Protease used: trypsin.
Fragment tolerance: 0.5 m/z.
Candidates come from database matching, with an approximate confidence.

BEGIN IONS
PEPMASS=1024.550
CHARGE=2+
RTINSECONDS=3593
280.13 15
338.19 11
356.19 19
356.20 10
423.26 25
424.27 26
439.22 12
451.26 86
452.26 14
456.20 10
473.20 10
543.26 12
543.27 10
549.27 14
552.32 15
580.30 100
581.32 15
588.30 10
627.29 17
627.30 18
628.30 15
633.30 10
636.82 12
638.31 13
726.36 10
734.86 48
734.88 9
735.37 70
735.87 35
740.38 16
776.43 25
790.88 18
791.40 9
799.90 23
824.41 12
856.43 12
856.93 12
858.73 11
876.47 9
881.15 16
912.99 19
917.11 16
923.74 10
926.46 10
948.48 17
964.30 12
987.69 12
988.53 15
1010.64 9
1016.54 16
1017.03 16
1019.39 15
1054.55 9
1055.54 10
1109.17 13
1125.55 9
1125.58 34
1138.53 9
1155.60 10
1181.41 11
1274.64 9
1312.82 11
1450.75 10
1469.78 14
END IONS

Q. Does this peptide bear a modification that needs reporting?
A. Affirmative: cyclisation to pyroglutamate on the N-terminus.

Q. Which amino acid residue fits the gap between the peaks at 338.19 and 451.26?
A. Between the peaks lies a gap of 113.07, matching leucine or isoleucine (L/I), for which the residue mass is 113.08.

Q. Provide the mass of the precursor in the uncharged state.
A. 2047.085 Da, obtained as 2 × (m/z − 1.00728).

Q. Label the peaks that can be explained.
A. 338.19 b3, 423.26 a4, 451.26 b4, 452.26 b4 M+1, 552.32 a5, 580.30 b5, 581.32 b5 M+1, 627.30 y6, 636.82 y11²⁺, 735.37 y13²⁺, 740.38 y7, 776.43 b7, 926.46 y8, 1054.55 y9, 1125.58 y10, 1450.75 y13-H2O

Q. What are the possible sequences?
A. [Gln->pyro-Glu]-QILIEPVFAQWIQSAHGK (99%)

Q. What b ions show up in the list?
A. b3, b4, b5 and b7.

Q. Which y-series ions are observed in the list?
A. y6, y7, y8, y9, y10, y11 and y13.

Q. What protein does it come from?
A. Photosystem I P700 chlorophyll a apoprotein A2 (psaB, P19431), residues 452 to 469.